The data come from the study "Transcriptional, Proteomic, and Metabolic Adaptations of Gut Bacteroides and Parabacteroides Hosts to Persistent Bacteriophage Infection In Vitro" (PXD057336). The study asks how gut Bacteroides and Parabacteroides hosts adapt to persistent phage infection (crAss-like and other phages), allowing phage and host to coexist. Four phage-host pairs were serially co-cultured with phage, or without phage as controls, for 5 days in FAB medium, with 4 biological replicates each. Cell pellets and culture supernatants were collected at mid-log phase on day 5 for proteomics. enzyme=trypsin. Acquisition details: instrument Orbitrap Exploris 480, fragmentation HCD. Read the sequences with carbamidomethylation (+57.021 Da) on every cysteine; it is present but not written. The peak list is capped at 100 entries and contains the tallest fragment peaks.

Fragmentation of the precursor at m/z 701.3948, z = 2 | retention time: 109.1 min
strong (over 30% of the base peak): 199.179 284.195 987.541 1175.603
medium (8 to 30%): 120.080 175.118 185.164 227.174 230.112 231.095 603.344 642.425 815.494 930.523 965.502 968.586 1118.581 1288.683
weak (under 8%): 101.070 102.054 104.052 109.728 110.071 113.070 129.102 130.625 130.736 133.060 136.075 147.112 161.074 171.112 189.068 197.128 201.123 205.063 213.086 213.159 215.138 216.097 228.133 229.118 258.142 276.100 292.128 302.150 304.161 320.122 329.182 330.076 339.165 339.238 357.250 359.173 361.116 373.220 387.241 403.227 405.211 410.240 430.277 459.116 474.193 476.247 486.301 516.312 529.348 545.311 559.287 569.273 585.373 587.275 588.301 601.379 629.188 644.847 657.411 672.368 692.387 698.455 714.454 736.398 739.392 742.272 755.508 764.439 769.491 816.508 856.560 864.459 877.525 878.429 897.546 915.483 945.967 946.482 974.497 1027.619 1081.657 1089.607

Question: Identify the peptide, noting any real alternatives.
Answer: ILGMGDIVSLVER
Confidence: 99%
Other contenders: none in contention

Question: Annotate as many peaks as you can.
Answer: 175.118 (y1), 304.161 (y2), 403.227 (y3), 516.312 (y4), 603.344 (y5), 815.494 (y7), 930.523 (y8), 987.541 (y9), 1118.581 (y10), 1175.603 (y11), 588.301 (y11 2+), 1288.683 (y12), 644.847 (y12 2+), 227.174 (b2), 284.195 (b3), 569.273 (b6-H2O), 199.179 (a2), 692.387 (precursor-H2O 2+), 161.074 (int(GM-CO)), 171.112 (int(LG)), 185.164 (int(IV-CO)), 189.068 (int(GM)), 201.123 (int(SL)), 213.159 (int(IV)), 229.118 (int(DI)), 302.150 (int(LGM)), 359.173 (int(LGMG)), 361.116 (int(GMGD)), 102.054 (Imm-E), 104.052 (Imm-M)

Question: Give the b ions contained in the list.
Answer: b2 and b3.

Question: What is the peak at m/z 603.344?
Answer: The peak at m/z 603.344 belongs to y5, i.e. the last 5 residues (SLVER), charge 1+.

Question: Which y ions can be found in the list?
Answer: y1, y2, y3, y4, y5, y7, y8, y9, y10, y11 and y12.